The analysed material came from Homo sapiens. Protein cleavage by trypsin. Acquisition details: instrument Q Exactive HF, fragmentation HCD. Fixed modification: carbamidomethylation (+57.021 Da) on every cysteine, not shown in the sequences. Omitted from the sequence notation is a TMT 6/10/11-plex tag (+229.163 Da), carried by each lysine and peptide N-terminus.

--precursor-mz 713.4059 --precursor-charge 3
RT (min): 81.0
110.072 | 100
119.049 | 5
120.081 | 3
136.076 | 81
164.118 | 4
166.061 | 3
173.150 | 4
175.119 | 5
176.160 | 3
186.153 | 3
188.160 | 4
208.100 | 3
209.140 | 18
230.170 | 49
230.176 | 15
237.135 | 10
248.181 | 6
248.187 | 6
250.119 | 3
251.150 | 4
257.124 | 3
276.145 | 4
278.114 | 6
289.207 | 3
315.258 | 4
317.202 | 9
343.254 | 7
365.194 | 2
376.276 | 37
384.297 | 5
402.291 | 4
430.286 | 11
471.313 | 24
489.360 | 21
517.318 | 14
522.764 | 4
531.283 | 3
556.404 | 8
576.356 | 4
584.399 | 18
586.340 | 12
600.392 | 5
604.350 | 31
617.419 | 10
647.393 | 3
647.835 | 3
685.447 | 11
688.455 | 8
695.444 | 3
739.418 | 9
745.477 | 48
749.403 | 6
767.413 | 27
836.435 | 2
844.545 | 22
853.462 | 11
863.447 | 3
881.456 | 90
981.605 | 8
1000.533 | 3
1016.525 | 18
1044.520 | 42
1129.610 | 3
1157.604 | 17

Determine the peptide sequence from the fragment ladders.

The precursor sits at m/z 713.4059 with charge 3+, so the neutral mass is 2137.196 Da.

Take water plus a proton (19.018) as the start and read the y series from the C-terminus:
y1 376.276: +357.258 = K(+229.16)
y2 489.360: +113.084 = L/I
y3 617.419: +128.059 = Q
y4 688.455: +71.036 = A
y5 745.477: +57.022 = G
y6 844.545: +99.068 = V
y7 981.605: +137.060 = H
Mass difference, last y ion to MH+: 1156.60 = an unresolved gap

Start at 1.007 (a proton) and follow the b series from the N-terminus:
b1 317.202: +316.195 = S with the terminal +229.16
b2 430.286: +113.084 = L/I
b3 517.318: +87.032 = S
b4 604.350: +87.032 = S
b5 767.413: +163.063 = Y
b6 881.456: +114.043 = N
b7 1044.520: +163.064 = Y
b8 1157.604: +113.084 = L/I

The peptide in the match is SLSSYNYIHVGAQLK, at 2137.194 Da by calculation. The ladders do not distinguish L from I.

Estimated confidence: 0.99
Annotated peaks:
* 110.072 = imm H
* 136.076 = imm Y
* 209.140 = internal HV-CO
* 230.170 = tag ion
* 237.135 = internal HV
* 250.119 = internal YN-CO
* 251.150 = internal IH
* 257.124 = internal GAQ
* 278.114 = internal YN
* 289.207 = a1
* 317.202 = b1
* 365.194 = internal HVGA
* 376.276 = y1
* 402.291 = a2
* 430.286 = b2
* 489.360 = y2
* 517.318 = b3
* 576.356 = a4
* 586.340 = b4-H2O
* 600.392 = y3-NH3
* 604.350 = b4
* 617.419 = y3
* 647.835 = b9^2
* 688.455 = y4
* 739.418 = a5
* 745.477 = y5
* 749.403 = b5-H2O
* 767.413 = b5
* 844.545 = y6
* 853.462 = a6
* 863.447 = b6-H2O
* 881.456 = b6
* 981.605 = y7
* 1016.525 = a7
* 1044.520 = b7
* 1129.610 = a8
* 1157.604 = b8